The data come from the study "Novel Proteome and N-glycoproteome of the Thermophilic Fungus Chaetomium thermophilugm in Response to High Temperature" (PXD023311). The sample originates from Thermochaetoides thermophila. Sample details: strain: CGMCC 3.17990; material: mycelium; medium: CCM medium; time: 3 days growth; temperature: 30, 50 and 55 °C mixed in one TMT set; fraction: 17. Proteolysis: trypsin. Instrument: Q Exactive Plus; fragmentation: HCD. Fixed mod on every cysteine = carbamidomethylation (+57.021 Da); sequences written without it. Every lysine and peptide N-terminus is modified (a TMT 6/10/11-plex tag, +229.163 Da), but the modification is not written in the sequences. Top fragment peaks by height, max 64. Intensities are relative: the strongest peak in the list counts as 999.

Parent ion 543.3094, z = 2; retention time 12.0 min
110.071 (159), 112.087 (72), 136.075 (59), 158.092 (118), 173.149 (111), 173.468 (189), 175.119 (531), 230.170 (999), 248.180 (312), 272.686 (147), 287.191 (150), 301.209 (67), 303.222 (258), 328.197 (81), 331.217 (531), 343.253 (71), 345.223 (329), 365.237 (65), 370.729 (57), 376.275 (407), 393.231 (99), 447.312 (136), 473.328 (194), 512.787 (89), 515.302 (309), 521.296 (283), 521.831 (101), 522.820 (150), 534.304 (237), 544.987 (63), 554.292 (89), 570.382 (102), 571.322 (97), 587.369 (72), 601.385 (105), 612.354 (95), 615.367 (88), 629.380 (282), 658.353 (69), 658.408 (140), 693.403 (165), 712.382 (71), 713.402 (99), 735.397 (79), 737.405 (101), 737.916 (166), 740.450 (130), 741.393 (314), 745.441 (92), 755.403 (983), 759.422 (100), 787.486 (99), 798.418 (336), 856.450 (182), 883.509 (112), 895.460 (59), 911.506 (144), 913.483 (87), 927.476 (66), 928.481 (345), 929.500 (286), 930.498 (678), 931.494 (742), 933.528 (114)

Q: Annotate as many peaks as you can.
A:
- y(1) +R, 175.119
- y(3) +GL, 345.223
- y(5) +PE, 571.322
- y(6) +S, 658.353
- y(7) +P, 755.403
- b(1) +T, 331.217
- b(3) +PS, 515.302
- b(4) +P, 612.354
- b(5) +E, 741.393
- b(6) +G, 798.418
- b(7) +L, 911.506
- y(1)-NH3, 158.092
- y(3)-NH3, 328.197
- y(5)-NH3, 554.292
- a(1), 303.222
- a(5), 713.402
- a(7), 883.509
- precursor-H2O++, 534.304
- immonium R-NH3, 112.087
- tag ion, 230.170

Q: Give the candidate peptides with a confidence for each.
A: TPSPEGLR (secure)

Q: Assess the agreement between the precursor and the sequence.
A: Calc. m/z 543.3113, error -3.4 ppm.